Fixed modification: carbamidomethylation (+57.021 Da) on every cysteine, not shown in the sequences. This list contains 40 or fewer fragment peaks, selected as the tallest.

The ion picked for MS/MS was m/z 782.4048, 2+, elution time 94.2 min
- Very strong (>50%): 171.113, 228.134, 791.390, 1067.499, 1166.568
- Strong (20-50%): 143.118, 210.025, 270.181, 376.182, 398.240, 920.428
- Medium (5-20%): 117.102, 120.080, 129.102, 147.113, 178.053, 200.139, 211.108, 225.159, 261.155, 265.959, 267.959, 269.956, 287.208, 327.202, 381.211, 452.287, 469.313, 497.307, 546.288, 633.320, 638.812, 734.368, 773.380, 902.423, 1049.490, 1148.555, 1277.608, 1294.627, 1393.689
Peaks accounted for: 147.113 (y1), 261.155 (y2), 376.182 (y3), 546.288 (y5), 633.320 (y6), 734.368 (y7), 791.390 (y8), 920.428 (y9), 1067.499 (y10), 1166.568 (y11), 1294.627 (y12), 1393.689 (y13), 171.113 (b2), 270.181 (b3), 398.240 (b4), 497.307 (b5), 129.102 (y1-H2O), 773.380 (y8-H2O), 902.423 (y9-H2O), 1049.490 (y10-H2O), 1148.555 (y11-H2O), 1277.608 (y12-NH3), 638.812 (y12-H2O^2), 381.211 (b4-NH3), 143.118 (a2), 469.313 (a5), 200.139 (internal VQ-CO), 228.134 (internal VQ), 327.202 (internal VVQ), 120.080 (F immonium)
Best candidate: AVVQVFEGTSGIDNK
Conf.: 99%
Competing matches: none close
Monoisotopic mass: 1562.7940 Da; Precursor mass error: +0.6 ppm; Bond coverage: 12 of 14; Measured neutral mass: 1562.795 Da

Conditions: organism=Arabidopsis thaliana. The sample: strain: Col-0; material: flower buds. Proteins were subjected to digestion with trypsin. Measurements were performed with Q Exactive as the instrument.